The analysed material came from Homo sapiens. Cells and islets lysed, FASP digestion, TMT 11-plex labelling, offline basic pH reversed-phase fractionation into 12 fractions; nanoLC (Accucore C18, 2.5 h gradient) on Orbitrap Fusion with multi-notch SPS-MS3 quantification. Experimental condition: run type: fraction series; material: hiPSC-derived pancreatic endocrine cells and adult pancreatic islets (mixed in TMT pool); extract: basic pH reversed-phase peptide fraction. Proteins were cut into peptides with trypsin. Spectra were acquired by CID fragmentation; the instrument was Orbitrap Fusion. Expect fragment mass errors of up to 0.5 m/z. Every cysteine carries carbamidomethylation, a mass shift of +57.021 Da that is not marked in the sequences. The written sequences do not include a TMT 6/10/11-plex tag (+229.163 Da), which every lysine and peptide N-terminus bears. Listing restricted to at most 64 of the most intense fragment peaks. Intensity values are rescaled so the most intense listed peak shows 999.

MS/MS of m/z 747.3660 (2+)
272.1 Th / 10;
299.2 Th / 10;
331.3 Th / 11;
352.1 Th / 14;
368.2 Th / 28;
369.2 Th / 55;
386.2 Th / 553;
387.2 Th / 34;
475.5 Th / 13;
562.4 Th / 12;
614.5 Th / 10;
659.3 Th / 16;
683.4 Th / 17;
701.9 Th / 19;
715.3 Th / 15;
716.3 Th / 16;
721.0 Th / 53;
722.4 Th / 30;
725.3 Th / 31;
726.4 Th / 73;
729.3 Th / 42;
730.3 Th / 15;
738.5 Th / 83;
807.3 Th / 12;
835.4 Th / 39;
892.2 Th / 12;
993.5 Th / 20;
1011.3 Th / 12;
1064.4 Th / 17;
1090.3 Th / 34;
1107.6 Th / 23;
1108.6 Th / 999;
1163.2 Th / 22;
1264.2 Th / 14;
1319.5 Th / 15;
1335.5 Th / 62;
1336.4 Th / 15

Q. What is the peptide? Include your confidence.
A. TGSSCIGTDPNR (0.99)

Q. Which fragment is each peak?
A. 386.2 is y3, 722.4 is b5, 835.4 is b6, 993.5 is b8, 1108.6 is b9, 368.2 is y3-H2O, 369.2 is y3-NH3, 1090.3 is b9-H2O, 738.5 is prec-H2O++, 387.2 is y3 isotope